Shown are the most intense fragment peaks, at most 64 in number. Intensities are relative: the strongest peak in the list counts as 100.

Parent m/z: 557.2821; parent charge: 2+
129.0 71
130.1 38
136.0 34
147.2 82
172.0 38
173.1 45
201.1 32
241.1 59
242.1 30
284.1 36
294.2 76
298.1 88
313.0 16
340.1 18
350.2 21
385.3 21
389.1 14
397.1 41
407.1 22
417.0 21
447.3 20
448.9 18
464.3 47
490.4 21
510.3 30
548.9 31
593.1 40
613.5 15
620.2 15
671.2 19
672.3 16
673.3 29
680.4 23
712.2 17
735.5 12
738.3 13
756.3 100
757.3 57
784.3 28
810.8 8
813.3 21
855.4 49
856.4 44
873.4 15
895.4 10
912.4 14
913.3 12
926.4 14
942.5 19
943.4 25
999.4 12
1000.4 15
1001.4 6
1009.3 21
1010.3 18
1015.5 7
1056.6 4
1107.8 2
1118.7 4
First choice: NGSVYEGIFK, confident, 99%
Theoretical neutral mass: 1112.5502 Da; Bonds covered: 9 of 9; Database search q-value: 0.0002; Order taken from the database: none
Fragment ions: 756.3 [y6+] | 147.2 [y1+] | 294.2 [y2+] | 129.0 [y1-H2O+] | 241.1 [b3-H2O+] | 757.3 [y6+ iso1] | 855.4 [y7+] | 464.3 [y4+] | 593.1 [y5+] | 172.0 [b2+] | 136.0 [imm Y] | 407.1 [y3+] | 942.5 [y8+] | 340.1 [b4-H2O+] | 389.1 [y3-H2O+] | 738.3 [y6-H2O+] | 999.4 [y9+]

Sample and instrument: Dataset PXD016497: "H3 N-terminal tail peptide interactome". Sample source (organism): Xenopus laevis. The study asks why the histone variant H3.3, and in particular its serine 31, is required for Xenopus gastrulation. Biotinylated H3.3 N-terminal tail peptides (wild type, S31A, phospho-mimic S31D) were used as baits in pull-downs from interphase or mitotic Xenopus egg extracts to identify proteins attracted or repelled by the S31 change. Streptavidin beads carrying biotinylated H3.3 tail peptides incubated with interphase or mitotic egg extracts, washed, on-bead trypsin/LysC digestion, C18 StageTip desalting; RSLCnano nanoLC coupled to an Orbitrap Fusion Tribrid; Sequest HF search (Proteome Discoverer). Sample details: material: egg extract; extract: biotinylated H3.3 N-terminal tail peptide pull-down, streptavidin beads. Enzymatic digestion was performed using trypsin. Ion dissociation was performed by HCD. Low-resolution MS/MS; allow 0.5 m/z on fragment masses.